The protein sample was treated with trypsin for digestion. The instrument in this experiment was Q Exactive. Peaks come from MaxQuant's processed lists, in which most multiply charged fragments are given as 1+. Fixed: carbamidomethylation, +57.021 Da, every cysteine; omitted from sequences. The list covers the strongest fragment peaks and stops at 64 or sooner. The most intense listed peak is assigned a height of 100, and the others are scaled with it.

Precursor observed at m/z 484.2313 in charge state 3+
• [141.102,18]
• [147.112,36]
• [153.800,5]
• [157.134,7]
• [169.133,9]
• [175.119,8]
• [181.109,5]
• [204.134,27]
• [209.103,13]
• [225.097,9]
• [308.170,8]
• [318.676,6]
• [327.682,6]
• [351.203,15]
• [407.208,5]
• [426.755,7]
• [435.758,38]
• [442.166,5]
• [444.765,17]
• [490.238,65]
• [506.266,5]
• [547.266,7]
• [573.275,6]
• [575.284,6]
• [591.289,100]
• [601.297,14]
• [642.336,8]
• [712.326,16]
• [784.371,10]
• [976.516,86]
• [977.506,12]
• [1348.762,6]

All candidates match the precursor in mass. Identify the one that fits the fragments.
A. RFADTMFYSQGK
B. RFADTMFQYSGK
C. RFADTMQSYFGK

C, namely RFADTMQSYFGK.

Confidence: very high, 99%
Marked peaks: 591.289 [b_5], 490.238 [b_4], 147.112 [y_1], 204.134 [y_2], 712.326 [y_6-NH3], 351.203 [y_3], 601.297 [y_5], 573.275 [b_5-H2O]